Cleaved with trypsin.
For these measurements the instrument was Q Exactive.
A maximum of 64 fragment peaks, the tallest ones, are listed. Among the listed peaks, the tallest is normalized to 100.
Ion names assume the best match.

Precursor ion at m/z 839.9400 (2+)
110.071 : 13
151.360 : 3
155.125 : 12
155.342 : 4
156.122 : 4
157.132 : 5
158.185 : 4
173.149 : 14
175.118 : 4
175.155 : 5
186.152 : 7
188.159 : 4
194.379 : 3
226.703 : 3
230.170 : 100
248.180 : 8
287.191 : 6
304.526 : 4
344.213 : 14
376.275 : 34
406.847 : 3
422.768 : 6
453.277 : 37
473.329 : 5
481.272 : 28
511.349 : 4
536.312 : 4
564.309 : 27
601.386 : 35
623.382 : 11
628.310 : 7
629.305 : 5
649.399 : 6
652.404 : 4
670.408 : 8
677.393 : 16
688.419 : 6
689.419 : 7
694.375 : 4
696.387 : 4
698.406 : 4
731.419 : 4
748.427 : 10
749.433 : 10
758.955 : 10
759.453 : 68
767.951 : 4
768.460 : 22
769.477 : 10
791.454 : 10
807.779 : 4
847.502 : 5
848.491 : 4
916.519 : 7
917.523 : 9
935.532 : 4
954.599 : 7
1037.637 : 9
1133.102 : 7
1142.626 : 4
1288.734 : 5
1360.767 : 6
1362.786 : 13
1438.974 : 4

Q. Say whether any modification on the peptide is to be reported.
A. Yes, it bears a TMT 6/10/11-plex tag on the N-terminus, oxidation on M4, phosphorylation on S8 and a TMT 6/10/11-plex tag on K11.

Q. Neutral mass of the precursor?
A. 1677.865 Da = 2 × (m/z − 1.00728).

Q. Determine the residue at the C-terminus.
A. Lysine (K).

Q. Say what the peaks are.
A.
  110.071 imm H
  230.170 intact tag
  287.191 b1
  344.213 b2
  376.275 y1
  453.277 a3
  481.272 b3
  564.309 b4-CH4SO
  601.386 y3
  628.310 b4
  670.408 y4-H3PO4
  677.393 b5-CH4SO
  748.427 b6-CH4SO
  769.477 y5-H3PO4
  847.502 b7-CH4SO

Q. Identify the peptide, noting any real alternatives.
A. [TMT6plex]-GGHM[Oxidation]IAVS[Phospho]PQK[TMT6plex] (99%)

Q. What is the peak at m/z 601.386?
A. The signal at m/z 601.386 is annotated y3: the last 3 residues (PQK), charge 1+.

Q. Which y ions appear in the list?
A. y1 and y3.

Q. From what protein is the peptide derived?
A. YEATS domain-containing protein 2 (YEATS2, Q9ULM3), residues 620 to 630.